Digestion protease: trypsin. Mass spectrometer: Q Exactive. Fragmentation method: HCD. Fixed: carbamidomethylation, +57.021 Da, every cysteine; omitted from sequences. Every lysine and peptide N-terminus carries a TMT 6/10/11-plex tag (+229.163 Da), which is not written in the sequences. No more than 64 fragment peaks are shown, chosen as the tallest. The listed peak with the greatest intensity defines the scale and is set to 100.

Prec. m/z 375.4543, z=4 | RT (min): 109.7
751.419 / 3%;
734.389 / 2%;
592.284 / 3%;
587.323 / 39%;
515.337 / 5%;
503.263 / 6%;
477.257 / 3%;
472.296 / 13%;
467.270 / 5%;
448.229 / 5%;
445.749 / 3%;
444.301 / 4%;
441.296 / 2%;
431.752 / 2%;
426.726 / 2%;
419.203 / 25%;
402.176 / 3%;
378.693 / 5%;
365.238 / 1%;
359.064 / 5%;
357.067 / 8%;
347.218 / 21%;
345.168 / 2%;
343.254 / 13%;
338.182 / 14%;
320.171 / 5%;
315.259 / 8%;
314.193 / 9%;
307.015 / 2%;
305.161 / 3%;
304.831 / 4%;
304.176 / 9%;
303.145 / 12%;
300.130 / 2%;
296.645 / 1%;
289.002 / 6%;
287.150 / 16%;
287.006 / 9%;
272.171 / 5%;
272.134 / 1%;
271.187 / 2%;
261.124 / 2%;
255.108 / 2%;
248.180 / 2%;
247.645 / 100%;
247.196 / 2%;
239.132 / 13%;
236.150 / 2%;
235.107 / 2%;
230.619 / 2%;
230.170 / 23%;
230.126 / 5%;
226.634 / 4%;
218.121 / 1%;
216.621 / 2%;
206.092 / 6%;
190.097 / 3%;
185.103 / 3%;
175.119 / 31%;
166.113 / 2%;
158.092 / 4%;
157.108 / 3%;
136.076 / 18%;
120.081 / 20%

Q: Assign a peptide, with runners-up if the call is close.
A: LEDFRDYRR
Estimated confidence: 99%

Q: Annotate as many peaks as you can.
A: 120.081 is imm. F, 136.076 is imm. Y, 157.108 is y1-H2O, 158.092 is y1-NH3, 166.113 is y2^2+, 175.119 is y1, 230.170 is tag ion, 239.132 is y3-NH3^2+, 247.645 is y3^2+, 272.134 is int. RD, 296.645 is y4-NH3^2+, 304.176 is int. FR, 304.831 is y6^3+, 305.161 is y4^2+, 314.193 is y2-NH3, 315.259 is a1, 320.171 is int. YR, 343.254 is b1, 419.203 is int. DFR, 444.301 is a2, 445.749 is b5^2+, 448.229 is y6-NH3^2+, 472.296 is b2, 477.257 is y3-NH3, 503.263 is b6^2+, 587.323 is b3, 592.284 is y4-NH3, 734.389 is b4

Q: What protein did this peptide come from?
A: Alpha-actinin-1 (ACTN1, P12814), residues 313 to 321 (shared; other genes: 3).